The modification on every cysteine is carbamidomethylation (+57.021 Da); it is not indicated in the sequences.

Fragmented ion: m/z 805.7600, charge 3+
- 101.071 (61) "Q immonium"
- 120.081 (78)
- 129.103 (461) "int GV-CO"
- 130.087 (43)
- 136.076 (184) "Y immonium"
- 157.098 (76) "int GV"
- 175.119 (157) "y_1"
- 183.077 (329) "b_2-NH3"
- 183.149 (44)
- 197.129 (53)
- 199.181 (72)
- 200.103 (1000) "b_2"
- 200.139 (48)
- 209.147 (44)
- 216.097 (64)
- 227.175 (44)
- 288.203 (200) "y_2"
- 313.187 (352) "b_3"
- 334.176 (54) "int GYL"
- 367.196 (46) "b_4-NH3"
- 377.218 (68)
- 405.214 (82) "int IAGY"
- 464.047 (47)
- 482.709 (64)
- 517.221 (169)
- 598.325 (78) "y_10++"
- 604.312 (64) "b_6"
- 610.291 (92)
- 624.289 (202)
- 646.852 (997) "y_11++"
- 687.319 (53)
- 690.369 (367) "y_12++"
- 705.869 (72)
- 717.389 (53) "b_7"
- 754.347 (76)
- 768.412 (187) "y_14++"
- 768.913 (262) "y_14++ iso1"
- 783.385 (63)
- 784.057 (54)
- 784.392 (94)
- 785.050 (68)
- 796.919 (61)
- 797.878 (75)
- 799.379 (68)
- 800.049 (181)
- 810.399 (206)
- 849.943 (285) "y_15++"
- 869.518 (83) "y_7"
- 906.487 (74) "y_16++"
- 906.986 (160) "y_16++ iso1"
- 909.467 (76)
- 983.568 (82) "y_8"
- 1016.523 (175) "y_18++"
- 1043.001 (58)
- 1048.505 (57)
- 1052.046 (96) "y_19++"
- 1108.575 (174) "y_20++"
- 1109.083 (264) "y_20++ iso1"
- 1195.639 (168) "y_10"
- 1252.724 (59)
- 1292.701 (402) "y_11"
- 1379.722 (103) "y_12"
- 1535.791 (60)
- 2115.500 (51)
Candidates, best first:
* AQIAGYLYGVSPPDNPQVKEIR, probability 99%
Modified residues: none; Molecular formula: C109H171N29O33; Theoretical neutral mass: 2414.2594 Da; Precursor mass error: -0.5 ppm; Protein: Pre-mRNA-processing-splicing factor 8 (PRPF8, Q6P2Q9); Order taken from the database: A1-Q2, G5-Y6, G9-V10, P13-D14, P16-E20

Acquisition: The sample was obtained from Homo sapiens. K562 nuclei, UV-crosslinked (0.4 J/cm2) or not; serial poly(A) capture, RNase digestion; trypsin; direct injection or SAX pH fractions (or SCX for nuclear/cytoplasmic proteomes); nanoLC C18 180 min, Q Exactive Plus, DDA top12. Conditions of this sample: strain: K562; material: nuclear fraction; extract: total protein; method: nanoLC-MS/MS Q Exactive Plus, data-dependent. The proteins underwent trypsin digestion. Ion dissociation was performed by HCD.